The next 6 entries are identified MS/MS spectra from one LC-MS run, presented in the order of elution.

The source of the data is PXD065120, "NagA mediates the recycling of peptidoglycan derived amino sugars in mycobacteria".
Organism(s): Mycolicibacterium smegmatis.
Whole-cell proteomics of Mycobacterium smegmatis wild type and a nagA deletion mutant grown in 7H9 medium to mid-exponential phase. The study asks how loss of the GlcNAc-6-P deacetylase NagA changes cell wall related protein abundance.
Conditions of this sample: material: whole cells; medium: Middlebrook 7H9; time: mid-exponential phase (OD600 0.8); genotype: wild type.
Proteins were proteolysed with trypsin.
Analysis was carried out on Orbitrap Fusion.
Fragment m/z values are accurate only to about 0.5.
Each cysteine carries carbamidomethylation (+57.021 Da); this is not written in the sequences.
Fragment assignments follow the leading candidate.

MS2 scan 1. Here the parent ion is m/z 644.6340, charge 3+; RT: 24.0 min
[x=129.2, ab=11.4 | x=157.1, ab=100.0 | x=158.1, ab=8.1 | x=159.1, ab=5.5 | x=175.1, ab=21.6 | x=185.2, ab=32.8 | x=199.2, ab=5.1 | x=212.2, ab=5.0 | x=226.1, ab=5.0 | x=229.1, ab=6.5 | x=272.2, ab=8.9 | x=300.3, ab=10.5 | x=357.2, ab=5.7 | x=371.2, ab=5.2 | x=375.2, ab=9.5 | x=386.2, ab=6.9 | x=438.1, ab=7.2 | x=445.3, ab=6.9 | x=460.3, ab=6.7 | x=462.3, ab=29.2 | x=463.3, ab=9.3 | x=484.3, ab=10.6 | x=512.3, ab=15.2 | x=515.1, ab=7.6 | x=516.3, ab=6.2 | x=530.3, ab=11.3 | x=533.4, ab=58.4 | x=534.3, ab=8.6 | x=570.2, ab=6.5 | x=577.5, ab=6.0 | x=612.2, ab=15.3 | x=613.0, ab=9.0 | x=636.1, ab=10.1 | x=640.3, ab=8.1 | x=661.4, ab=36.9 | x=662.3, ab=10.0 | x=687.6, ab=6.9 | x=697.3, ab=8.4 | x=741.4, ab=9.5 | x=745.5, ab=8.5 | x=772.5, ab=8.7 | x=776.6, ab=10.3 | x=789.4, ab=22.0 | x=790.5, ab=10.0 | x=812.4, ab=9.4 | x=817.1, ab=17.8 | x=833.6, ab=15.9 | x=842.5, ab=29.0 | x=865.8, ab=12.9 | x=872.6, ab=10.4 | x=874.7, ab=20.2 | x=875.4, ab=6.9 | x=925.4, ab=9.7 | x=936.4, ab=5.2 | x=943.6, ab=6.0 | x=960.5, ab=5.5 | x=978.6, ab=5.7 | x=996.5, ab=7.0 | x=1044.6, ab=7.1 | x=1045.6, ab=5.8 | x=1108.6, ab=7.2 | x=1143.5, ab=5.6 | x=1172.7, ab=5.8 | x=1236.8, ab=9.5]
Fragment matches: a(2)+ or y(1)-H2O+ 157.1, y(1)+ 175.1, b(2)+ 185.2, a(3)+ 272.2, b(3)+ 300.3, y(3)-H2O+ 357.2, y(3)+ 375.2, y(4)-NH3+ 445.3, y(4)+ 462.3, y(5)-NH3+ 516.3, y(5)+ 533.4, y(5)+ 13C 534.3, b(12)++ 636.1, y(6)+ 661.4, y(6)+ 13C 662.3, y(12)++ 687.6, y(7)-NH3+ 772.5, y(7)+ 789.4, y(7)+ 13C 790.5, y(15)++ 817.1, y(16)++ 874.7, b(9)+ 925.4, y(8)+ 936.4, b(10)+ 996.5, y(10)+ 1108.6, b(11)+ 1143.5, y(11)+ 1236.8
Top hit: ALDSGDHQTAM[Oxidation]QQASSIR, high
Error: -0.1 ppm | Explained intensity: 60% | Bonds covered: 13 of 17 | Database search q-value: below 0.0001 | Protein match: Cysteine--tRNA ligase (cysS, A0R558) | Location: 379-396

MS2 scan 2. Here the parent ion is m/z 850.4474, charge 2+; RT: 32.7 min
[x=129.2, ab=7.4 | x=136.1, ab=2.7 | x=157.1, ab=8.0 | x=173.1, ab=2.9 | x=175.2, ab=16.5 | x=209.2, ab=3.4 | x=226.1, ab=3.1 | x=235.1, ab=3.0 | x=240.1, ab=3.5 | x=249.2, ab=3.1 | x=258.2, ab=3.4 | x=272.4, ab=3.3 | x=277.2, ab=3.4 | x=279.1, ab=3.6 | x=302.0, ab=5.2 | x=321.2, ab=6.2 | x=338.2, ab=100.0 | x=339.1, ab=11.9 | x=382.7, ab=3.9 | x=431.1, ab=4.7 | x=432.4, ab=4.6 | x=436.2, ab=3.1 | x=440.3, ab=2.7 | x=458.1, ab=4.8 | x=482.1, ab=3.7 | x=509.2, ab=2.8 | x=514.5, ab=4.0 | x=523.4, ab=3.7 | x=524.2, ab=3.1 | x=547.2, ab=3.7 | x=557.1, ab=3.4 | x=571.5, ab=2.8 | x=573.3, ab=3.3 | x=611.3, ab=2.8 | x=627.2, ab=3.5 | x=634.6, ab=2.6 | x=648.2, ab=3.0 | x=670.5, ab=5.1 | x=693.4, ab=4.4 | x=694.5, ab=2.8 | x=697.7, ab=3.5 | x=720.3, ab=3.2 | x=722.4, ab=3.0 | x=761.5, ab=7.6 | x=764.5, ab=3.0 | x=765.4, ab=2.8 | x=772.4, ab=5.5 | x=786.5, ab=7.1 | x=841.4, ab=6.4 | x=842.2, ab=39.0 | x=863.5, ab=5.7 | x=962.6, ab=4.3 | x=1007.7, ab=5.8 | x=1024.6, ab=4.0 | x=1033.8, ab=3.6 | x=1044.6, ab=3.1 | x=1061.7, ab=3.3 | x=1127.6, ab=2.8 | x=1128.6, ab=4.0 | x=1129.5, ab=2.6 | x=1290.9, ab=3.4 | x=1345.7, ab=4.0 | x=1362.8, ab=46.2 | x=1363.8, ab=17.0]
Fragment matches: a(1)+ 129.2, Y immonium 136.1, y(1)-H2O+ 157.1, y(1)+ 175.2, b(2)-NH3+ 277.2, y(2)-NH3+ 321.2, y(2)+ 338.2, b(7)+ 693.4, y(6)-H2O+ 720.3, b(8)+ 764.5, b(9)+ 863.5, b(10)+ 962.6, y(9)+ 1007.7, b(11)-NH3+ 1044.6, b(11)+ 1061.7, b(14)-NH3+ 1345.7, b(14)+ 1362.8, b(14)+ 13C 1363.8
Top hit: RHAAGAEAVVVSVDYR, high
Error: +0.0 ppm | Explained intensity: 53% | Bonds covered: 7 of 15 | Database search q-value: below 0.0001

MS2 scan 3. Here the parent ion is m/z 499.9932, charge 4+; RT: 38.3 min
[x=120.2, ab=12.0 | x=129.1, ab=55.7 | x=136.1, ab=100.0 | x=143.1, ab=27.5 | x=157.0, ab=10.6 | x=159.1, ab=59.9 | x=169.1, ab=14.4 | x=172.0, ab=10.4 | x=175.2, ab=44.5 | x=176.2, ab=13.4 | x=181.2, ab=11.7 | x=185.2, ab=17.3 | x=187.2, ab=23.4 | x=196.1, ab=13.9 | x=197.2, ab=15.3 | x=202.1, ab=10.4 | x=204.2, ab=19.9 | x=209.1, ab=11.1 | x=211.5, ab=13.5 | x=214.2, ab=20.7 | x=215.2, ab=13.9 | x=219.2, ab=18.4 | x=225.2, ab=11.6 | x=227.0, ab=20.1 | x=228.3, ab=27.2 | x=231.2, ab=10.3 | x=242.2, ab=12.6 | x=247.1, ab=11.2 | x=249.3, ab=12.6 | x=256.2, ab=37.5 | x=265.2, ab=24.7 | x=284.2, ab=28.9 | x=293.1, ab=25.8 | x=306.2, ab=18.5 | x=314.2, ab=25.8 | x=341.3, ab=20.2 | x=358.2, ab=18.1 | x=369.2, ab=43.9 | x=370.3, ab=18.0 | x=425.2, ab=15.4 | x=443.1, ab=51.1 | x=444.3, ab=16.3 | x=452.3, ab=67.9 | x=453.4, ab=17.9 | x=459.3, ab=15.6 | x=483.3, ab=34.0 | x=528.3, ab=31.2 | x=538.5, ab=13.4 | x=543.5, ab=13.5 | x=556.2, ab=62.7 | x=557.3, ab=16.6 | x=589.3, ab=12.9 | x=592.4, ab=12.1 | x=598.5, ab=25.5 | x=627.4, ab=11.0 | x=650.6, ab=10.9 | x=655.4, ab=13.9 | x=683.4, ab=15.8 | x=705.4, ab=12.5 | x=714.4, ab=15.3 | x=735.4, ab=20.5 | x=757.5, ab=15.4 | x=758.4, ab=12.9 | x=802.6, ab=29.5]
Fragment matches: a(1)+ or y(1)-H2O+ 129.1, Y immonium 136.1, W immonium 159.1, b(3)++ 185.2, b(4)++ 242.2, b(2)+ 256.2, y(2)+ 284.2, a(3)+ 341.3, b(3)+ 369.2, y(4)+ 452.3, y(4)+ 13C 453.4, b(4)+ 483.3, y(6)+ 735.4
Top hit: RVLNDDGAYEEPWPAHK, fairly high
Error: -0.1 ppm | Explained intensity: 35% | Bonds covered: 6 of 16 | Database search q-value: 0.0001 | Protein match: Enoyl-CoA hydratase (MSMEG_5639, A0R3Y5) | Location: 197-213

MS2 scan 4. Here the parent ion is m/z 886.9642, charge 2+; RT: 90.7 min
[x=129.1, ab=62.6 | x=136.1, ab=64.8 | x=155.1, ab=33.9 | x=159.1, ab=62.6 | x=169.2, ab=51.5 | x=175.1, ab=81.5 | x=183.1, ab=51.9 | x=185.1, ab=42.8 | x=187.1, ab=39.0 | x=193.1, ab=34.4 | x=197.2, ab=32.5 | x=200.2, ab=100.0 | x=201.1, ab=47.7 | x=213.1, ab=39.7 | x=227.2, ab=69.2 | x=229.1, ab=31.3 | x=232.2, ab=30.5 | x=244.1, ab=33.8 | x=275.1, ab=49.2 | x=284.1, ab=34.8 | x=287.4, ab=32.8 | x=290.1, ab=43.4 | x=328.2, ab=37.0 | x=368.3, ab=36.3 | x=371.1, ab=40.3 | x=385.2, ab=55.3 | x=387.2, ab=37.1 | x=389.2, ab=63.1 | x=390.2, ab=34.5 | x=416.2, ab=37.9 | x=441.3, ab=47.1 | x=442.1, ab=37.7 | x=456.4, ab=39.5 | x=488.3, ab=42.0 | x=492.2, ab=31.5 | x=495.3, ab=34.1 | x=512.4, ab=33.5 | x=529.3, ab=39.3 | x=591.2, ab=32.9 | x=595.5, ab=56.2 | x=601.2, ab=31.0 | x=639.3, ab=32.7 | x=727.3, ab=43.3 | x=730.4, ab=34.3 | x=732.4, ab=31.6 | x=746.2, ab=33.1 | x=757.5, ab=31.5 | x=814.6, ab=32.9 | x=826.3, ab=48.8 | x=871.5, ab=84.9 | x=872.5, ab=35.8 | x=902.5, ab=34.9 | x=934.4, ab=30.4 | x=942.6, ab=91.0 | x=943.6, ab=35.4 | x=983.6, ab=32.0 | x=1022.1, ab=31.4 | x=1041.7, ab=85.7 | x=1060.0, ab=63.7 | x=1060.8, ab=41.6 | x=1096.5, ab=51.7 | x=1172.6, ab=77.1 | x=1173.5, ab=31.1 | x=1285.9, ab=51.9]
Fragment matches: y(1)+ 175.1, b(4)-H2O+ 371.1, y(3)+ 385.2, b(4)+ 389.2, y(4)+ 456.4, b(5)+ 488.3, b(6)+ 601.2, y(7)+ 727.3, b(7)+ 732.4, y(8)+ 814.6, y(9)+ 871.5, y(9)+ 13C 872.5, b(9)+ 902.5, y(10)+ 942.6, y(10)+ 13C 943.6, y(11)+ 1041.7, y(12)+ 1172.6, y(12)+ 13C 1173.5, y(13)+ 1285.9
Top hit: SGEDVLMVAGSTGLAPLR, high
Error: +0.0 ppm | Explained intensity: 34% | Bonds covered: 11 of 17 | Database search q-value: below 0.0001

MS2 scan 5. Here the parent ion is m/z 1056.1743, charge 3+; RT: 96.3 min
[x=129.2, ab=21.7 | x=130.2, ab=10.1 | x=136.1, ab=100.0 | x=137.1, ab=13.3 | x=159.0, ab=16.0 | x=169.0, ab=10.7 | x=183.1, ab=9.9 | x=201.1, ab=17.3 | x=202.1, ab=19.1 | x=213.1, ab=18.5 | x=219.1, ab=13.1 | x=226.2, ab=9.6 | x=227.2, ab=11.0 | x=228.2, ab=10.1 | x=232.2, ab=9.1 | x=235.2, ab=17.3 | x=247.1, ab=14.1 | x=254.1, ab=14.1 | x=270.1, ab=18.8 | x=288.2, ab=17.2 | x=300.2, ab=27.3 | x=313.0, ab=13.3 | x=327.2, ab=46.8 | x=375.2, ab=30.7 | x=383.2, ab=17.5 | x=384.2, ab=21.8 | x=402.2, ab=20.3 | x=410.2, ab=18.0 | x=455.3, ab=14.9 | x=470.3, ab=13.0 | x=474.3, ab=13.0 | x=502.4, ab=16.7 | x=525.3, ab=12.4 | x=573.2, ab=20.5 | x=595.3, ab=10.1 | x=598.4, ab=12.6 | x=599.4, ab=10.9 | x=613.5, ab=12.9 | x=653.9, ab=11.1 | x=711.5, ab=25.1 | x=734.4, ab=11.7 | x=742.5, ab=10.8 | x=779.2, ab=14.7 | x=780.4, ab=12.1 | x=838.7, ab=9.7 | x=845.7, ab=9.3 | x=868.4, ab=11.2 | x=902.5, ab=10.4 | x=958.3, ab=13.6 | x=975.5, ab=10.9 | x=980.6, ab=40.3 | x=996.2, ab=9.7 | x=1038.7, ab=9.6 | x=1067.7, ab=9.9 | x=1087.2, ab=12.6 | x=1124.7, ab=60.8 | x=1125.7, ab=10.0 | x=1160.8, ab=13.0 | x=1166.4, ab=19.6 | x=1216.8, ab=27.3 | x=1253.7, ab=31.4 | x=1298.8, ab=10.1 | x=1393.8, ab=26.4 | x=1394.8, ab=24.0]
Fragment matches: Y immonium 136.1, y(2)+ 288.2, b(2)+ 327.2, y(3)+ 375.2, b(4)+ 573.2, y(6)+ 734.4, y(8)+ 975.5, b(21)++ 1160.8, b(10)+ 1166.4, y(12)+ 1393.8, y(12)+ 13C 1394.8
Top hit: YYMDYTGTGNSLNVGHPHALQLIMDSLR, fairly high
Error: -0.0 ppm | Explained intensity: 28% | Bonds covered: 9 of 27 | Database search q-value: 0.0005 | Protein match: Glycogen debranching enzyme GlgX (glgX, I7GFV2) | Location: 306-333

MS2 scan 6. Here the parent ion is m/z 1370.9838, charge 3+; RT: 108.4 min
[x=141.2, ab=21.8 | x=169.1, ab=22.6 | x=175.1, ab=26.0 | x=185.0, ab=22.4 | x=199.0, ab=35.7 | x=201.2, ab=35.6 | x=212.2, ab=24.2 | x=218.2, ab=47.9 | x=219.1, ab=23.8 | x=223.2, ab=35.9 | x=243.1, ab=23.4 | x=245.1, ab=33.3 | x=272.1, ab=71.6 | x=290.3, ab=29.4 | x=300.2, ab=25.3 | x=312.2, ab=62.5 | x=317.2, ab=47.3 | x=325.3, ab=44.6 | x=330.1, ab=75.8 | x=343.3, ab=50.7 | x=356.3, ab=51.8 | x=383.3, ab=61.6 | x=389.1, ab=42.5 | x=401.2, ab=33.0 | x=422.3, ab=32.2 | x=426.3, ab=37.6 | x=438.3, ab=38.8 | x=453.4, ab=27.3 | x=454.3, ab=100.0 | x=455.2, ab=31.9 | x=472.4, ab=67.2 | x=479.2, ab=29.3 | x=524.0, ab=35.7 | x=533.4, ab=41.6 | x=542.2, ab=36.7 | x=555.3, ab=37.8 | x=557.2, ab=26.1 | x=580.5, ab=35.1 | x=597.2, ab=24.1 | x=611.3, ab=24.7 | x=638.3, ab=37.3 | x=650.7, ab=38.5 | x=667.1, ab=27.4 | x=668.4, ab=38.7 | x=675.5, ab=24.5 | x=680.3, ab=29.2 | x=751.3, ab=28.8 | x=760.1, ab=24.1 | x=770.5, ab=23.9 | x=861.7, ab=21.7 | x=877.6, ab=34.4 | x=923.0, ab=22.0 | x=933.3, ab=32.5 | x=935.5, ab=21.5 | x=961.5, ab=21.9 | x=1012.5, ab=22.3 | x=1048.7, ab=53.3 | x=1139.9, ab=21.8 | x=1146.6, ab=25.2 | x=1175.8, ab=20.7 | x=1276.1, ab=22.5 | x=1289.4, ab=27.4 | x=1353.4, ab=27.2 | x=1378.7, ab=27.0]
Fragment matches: y(2)+ 218.2, y(3)-NH3+ 300.2, y(3)+ 317.2, b(3)+ 330.1, b(4)-H2O+ 383.3, b(4)+ 401.2, b(5)+ 472.4, y(5)+ 533.4, b(7)-H2O+ 668.4, y(9)+ 877.6, y(18)++ 923.0, y(12)+ 1146.6
Top hit: ESLAAITTAQNLATEMDDEYVSTEHLMVGLATGDSEVAK, fairly high
Error: -0.0 ppm | Explained intensity: 23% | Bonds covered: 9 of 38 | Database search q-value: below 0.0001 | Protein match: Chaperone protein ClpB (clpB, I7G296) | Location: 86-124